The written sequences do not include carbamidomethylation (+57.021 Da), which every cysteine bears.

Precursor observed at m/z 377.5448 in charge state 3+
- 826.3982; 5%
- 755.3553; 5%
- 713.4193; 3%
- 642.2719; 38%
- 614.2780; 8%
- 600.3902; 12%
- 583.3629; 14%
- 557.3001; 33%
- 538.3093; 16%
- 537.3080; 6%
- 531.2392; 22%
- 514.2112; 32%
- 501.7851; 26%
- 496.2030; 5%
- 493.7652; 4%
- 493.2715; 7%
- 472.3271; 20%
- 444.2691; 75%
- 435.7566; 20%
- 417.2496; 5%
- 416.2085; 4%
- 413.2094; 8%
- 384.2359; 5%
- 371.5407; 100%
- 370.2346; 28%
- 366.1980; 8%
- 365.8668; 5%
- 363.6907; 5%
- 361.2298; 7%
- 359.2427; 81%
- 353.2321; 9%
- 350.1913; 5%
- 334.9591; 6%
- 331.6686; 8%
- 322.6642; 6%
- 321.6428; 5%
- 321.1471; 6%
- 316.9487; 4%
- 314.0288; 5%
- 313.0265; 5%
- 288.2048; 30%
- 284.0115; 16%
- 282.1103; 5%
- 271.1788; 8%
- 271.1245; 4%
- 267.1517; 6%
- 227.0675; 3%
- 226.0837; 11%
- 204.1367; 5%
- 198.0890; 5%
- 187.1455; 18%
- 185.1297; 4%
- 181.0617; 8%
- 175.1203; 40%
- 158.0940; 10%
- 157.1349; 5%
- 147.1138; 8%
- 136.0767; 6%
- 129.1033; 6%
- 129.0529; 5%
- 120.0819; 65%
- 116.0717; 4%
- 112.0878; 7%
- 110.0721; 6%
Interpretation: QDMRQLALR
Reliability: 0.99
Modified residues: none
Formula: C46H83N17O14S
Calculated monoisotopic mass: 1129.6026 Da
Share of listed intensity explained: 66%
Bond coverage: 7 of 8
Observed mass: 1129.613 Da
Order taken from the database: M3-R4
Peak identities: R-NH3 immonium (112.09), int(LA-CO) (157.13), y1-NH3 (158.09), y1 (175.12), int(LA) (185.13), b2-H2O (226.08), b2-NH3 (227.07), y2-NH3 (271.18), y2 (288.20), b5-H2O++ (321.15), b5-NH3++ (321.64), y3 (359.24), y6-NH3++ (370.23), precursor-H2O+++ (371.54), b7-H2O++ (413.21), int(MRQ) (416.21), y7-NH3++ (435.76), y7++ (444.27), y4 (472.33), y8-NH3++ (493.27), y8++ (501.79), b4-NH3 (514.21), b4 (531.24), y5-NH3 (583.36), y5 (600.39), b5-NH3 (642.27), b6-NH3 (755.36), b7-NH3 (826.40)

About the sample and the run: Species: Homo sapiens. Proteins were proteolysed with trypsin. Acquired with HCD fragmentation.